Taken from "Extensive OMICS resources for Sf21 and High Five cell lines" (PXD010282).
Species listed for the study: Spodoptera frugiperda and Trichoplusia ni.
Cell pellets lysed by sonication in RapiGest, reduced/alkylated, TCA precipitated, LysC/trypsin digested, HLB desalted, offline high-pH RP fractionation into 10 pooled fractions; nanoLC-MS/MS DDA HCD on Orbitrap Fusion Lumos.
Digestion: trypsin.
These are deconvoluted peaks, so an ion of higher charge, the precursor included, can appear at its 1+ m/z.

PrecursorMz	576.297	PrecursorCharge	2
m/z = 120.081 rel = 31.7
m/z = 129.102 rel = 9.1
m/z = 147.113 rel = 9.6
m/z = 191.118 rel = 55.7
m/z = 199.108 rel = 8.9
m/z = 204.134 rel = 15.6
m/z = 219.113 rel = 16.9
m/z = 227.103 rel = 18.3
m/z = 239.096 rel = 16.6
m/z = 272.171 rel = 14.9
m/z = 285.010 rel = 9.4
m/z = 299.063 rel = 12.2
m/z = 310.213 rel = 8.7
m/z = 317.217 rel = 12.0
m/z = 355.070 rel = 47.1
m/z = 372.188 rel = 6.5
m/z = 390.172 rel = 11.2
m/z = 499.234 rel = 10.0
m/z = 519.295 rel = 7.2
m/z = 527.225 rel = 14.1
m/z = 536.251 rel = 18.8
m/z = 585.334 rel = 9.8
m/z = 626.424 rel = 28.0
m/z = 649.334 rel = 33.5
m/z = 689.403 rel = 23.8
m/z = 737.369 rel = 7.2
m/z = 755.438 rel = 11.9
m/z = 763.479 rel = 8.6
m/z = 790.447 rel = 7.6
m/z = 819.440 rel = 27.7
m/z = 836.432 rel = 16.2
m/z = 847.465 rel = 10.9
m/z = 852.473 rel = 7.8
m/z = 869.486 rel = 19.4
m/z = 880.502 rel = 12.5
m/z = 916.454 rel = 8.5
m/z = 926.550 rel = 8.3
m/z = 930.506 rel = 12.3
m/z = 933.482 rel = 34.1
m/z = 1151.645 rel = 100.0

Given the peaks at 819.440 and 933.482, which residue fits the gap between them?
Measured gap 114.042 versus residue mass 114.043: a match to asparagine (N).

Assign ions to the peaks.
- 147.11: y1
- 536.25: y4
- 649.33: y5
- 819.44: y7
- 933.48: y8
- 219.11: b2
- 129.10: y1-H2O
- 372.19: y3-NH3
- 585.33: y5-CH4SO
- 755.44: y7-CH4SO
- 869.49: y8-CH4SO
- 916.45: y8-NH3
- 191.12: a2
- 120.08: imm F

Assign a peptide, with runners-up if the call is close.
AFNGLLM(ox)QNK
How sure: very high, 99%
Alternatives: none

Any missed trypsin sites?
None present.